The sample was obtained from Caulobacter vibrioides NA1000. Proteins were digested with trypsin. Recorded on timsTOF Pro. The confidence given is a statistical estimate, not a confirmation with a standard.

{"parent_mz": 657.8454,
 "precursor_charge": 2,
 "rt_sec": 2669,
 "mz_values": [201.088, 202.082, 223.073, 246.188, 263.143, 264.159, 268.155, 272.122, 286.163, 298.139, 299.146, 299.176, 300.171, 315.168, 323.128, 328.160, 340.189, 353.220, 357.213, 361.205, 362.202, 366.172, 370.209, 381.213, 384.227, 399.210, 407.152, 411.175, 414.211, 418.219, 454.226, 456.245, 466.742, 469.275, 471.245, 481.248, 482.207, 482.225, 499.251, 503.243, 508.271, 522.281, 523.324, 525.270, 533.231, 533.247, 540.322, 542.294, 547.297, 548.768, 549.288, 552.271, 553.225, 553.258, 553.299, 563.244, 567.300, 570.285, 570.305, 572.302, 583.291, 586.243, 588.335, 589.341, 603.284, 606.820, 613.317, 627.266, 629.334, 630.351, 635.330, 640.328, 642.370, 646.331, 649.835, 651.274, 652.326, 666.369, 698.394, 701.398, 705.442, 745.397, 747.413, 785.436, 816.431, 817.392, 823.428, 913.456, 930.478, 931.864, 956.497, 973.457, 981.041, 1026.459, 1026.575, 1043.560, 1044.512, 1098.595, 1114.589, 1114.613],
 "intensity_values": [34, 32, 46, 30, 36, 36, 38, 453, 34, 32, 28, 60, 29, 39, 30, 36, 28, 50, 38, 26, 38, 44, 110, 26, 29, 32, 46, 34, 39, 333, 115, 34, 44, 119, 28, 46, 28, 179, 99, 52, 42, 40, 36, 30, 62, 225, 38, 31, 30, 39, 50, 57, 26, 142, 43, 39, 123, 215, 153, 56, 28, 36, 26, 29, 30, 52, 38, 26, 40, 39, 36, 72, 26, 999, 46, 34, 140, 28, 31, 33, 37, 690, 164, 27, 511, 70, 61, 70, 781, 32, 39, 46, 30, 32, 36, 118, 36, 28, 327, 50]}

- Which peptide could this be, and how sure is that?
  AEALNAVLDGWR
Assignment confidence: 99%

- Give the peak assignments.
  201.088 → b2
272.122 → b3
361.205 → y2
370.209 → int(ALNA)
418.219 → y3
481.248 → b5-18
482.225 → b5-17
499.251 → b5
522.281 → y9^2
533.247 → y4
542.294 → a6
549.288 → y10-17^2
552.271 → b6-18
553.258 → b6-17
570.285 → b6
613.317 → y11-18^2
646.331 → y5
652.326 → b7-17
745.397 → y6
816.431 → y7
913.456 → y8-17
930.478 → y8
1043.560 → y9
1114.589 → y10

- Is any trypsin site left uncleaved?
  No missed cleavages.

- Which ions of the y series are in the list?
  y2, y3, y4, y5, y6, y7, y8, y9 and y10.

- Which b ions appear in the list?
  b2, b3, b5 and b6.

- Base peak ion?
  m/z 646.331 represents y5, namely the last 5 residues (LDGWR), charge 1+.